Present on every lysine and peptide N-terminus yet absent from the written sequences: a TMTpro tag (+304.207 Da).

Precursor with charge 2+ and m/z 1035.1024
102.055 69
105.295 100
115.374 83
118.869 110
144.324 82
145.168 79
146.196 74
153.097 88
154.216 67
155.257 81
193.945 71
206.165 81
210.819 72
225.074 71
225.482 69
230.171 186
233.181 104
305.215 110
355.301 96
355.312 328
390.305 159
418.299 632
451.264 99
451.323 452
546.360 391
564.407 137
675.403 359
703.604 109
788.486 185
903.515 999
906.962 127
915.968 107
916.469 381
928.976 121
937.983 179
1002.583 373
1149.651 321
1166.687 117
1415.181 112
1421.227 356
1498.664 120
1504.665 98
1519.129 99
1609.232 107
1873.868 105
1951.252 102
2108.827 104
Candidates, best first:
#1 LQEIDVFNNQLK	99%
Chemical formula: C81[13C]14H155N19[15N]4O27 | Monoisotopic mass: 2068.1814 Da | Mass error: +4.3 ppm | Cleavages seen: 9 of 11 | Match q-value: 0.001 | Organism: Mus musculus | Neutral mass: 2068.190 Da | Order not fixed by the main ion series: N8-Q10
Ions assigned:
- 451.323: y(1) +K
- 564.407: y(2) +L
- 1166.687: y(7)
- 418.299: b(1) +L
- 546.360: b(2) +Q
- 675.403: b(3) +E
- 788.486: b(4) +I
- 903.515: b(5) +D
- 1002.583: b(6) +V
- 1149.651: b(7) +F
- 390.305: a(1)
- 102.055: imm E
- 305.215: whole tag

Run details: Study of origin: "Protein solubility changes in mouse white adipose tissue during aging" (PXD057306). The sample was sourced from Mus musculus. Conditions of this sample: run type: fraction series; material: white adipose tissue; fraction: basic pH reverse phase fraction 40. Digested with trypsin. MS instrument: Q Exactive HF | fragmentation: HCD.